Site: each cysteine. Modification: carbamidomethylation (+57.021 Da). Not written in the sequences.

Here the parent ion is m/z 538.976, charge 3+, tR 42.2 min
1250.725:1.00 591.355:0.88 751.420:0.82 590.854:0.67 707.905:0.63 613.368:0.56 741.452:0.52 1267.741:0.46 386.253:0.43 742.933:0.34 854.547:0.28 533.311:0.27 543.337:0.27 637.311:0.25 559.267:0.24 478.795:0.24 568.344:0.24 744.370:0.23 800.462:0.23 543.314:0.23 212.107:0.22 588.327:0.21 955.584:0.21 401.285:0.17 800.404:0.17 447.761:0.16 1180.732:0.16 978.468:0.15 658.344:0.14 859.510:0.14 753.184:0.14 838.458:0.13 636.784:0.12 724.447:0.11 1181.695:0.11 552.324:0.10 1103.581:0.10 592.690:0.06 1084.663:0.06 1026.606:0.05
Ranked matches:
* LSFSPQTLKPDLLR | 0.99
PTMs: none
Elemental formula: C74H123N19O21
Calculated mass: 1613.9141 Da
Share of listed intensity explained: 61%
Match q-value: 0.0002
Protein match: Polyphosphate kinase (ppk1, A0A0H3C7E3)
Position in protein: 528-541
Species: Caulobacter vibrioides
Measured neutral mass: 1613.906 Da
Order not shown by the fragments: P5-Q6, P10-D11, L12-R14
Peak annotations: 401.285 is y3, 533.311 is p-NH3(3+), 568.344 is int(PQTLK), 590.854 is y10(2+), 591.355 is y10(2+) isotope, 613.368 is y5, 707.905 is y12(2+), 724.447 is y6-NH3, 741.452 is y6, 744.370 is b7-NH3, 751.420 is y13(2+), 854.547 is y7, 955.584 is y8, 1250.725 is y11-NH3, 1267.741 is y11

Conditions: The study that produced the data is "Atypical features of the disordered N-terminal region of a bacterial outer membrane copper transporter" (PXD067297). Sample origin: Caulobacter vibrioides NA1000. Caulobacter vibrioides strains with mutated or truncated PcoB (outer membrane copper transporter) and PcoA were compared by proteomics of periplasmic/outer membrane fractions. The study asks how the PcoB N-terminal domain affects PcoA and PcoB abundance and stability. Digestion was done with trypsin. Mass spectrometer: timsTOF Pro.